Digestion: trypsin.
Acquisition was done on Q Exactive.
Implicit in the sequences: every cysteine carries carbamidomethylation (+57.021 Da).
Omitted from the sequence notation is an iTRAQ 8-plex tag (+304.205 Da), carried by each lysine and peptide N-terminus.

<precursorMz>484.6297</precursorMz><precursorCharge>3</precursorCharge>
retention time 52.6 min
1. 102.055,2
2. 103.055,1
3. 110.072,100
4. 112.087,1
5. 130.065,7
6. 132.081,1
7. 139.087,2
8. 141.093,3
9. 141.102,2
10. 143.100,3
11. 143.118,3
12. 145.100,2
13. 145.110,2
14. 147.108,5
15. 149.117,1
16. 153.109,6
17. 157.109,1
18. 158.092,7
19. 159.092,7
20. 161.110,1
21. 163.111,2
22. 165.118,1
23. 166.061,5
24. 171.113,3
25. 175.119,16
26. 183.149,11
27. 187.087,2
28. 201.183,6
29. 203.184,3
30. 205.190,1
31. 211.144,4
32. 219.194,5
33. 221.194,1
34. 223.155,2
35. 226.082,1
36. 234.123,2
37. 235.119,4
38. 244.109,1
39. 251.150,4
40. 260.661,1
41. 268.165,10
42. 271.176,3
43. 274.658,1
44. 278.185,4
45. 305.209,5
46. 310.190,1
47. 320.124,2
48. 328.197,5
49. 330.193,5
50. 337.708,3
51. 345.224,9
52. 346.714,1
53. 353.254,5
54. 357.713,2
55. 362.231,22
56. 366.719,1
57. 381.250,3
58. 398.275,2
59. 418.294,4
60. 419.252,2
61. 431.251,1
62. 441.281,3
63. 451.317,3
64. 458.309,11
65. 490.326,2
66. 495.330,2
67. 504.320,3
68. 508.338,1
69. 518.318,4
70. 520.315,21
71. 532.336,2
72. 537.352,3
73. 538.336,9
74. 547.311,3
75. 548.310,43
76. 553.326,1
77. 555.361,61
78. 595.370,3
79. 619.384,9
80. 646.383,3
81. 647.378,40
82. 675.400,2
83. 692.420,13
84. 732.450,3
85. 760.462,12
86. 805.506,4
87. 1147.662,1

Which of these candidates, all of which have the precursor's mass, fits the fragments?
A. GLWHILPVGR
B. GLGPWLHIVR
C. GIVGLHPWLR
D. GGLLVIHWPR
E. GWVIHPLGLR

E - GWVIHPLGLR. Matched b and y ions stand at 3 for A, 3 for B, 3 for C, 4 for D and 12 for E.

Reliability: almost certain
Annotation:
110.07,immonium H
112.09,immonium R-NH3
143.12,LG-CO internal
157.11,y1-H2O
158.09,y1-NH3
159.09,immonium W
171.11,LG internal
175.12,y1
183.15,PL-CO internal
211.14,PL internal
223.16,IH-CO internal
235.12,HP internal
251.15,IH internal
268.17,PLG internal
271.18,y2-NH3
278.19,y5(2+)
328.20,y3-NH3
345.22,y3
346.71,y6(2+)
362.23,b1
381.25,PLGL internal
441.28,y4-NH3
458.31,y4
520.32,a2
538.34,y5-NH3
548.31,b2
555.36,y5
619.38,a3
647.38,b3
675.40,y6-NH3
692.42,y6
760.46,b4
805.51,y7